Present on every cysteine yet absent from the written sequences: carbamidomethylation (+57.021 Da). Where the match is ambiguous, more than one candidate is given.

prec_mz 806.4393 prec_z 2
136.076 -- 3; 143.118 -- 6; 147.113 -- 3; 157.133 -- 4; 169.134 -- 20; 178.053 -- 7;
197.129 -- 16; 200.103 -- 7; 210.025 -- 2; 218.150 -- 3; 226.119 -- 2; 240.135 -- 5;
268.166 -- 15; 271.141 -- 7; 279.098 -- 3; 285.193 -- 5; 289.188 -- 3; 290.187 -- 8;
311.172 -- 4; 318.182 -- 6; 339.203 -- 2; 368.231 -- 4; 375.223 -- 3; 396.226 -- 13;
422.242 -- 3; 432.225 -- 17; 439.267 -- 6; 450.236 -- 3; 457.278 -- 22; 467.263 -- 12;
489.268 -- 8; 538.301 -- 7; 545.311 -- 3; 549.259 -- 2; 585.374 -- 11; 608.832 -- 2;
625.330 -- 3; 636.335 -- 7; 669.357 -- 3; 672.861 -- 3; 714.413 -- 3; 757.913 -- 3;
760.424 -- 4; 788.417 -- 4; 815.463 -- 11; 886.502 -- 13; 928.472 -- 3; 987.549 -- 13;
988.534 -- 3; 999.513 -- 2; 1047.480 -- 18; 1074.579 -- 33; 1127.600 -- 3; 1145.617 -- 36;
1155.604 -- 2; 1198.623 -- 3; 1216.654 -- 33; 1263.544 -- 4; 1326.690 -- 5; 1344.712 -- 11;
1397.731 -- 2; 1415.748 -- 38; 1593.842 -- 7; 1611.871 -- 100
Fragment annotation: 147.113 -> y1; 218.150 -> y2; 289.188 -> y3; 457.278 -> y5; 585.374 -> y6; 714.413 -> y7; 815.463 -> y8; 886.502 -> y9; 987.549 -> y10; 1074.579 -> y11; 1145.617 -> y12; 1216.654 -> y13; 608.832 -> y13++; 1344.712 -> y14; 672.861 -> y14++; 1415.748 -> y15; 757.913 -> y16++; 197.129 -> b2; 268.166 -> b3; 396.226 -> b4; 467.263 -> b5; 538.301 -> b6; 625.330 -> b7; 1155.604 -> b12; 1127.600 -> y12-H2O; 1397.731 -> y15-H2O; 450.236 -> b5-NH3; 169.134 -> a2; 368.231 -> a4; 439.267 -> a5; 1611.871 -> p; 200.103 -> AQ internal; 240.135 -> PAA internal; 271.141 -> AQA internal; 311.172 -> PAAA internal
Call: PVAQAASTATEKPAAAK
Est. probability: 99%
Molecular formula: C69H118N20O24 | Theoretical neutral mass: 1610.8628 Da | Precursor mass error: +0.8 ppm | Backbone bonds with an ion: 15 of 16 | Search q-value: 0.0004 | Protein: Histone H1.1 (H1-1, P43275) | Protein positions: 6-22 | Specificity: one end was not made by the enzyme | Order not fixed by the main ion series: P13-A14

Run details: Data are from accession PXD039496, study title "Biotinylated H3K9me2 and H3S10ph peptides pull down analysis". The origin of the sample is Mus musculus. Conditions of this sample: strain: EGFP-SSC cell line; material: spermatogonial stem cell lysate; treatment: H3K9me2 peptide bait; time: 48 h differentiation co-culture; extract: biotin-streptavidin peptide pull-down, on-bead digest. For digestion, trypsin was used. What were the spectra measured on? Orbitrap Fusion Lumos. Fragment m/z values are singly charged equivalents where a charge could be assigned, and as recorded otherwise.